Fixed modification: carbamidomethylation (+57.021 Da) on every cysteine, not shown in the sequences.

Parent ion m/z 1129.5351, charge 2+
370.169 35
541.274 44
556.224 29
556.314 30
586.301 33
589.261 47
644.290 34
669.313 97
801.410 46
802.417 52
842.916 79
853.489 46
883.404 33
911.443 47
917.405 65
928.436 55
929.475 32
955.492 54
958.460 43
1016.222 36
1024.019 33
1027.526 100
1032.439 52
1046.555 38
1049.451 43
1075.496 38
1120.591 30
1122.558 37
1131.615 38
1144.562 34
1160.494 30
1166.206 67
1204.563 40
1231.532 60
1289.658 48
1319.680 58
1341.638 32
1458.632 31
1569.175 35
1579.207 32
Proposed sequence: DVEETLLQVAQDPDCGDVVR (very likely, 90%)
PTMs: only the fixed ones
Molecular formula: C93H152N26O37S
Calculated monoisotopic mass: 2257.0532 Da
Intensity explained: 25%
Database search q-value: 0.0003
Assignments:
556.22  b5-H2O
842.92  y15^2+
917.41  y8
1027.53  b9
1032.44  y9
1160.49  y10
1231.53  y11
1341.64  b12

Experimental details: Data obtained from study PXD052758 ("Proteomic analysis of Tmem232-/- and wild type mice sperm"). Organism: Mus musculus. The sample: material: sperm from caudal epididymis; time: 8 weeks old; multiplexed genotypes: Tmem232 knockout and wild type. The digestion used trypsin. The mass spectrometer was timsTOF Pro. Peaks come from MaxQuant's processed lists, in which most multiply charged fragments are given as 1+.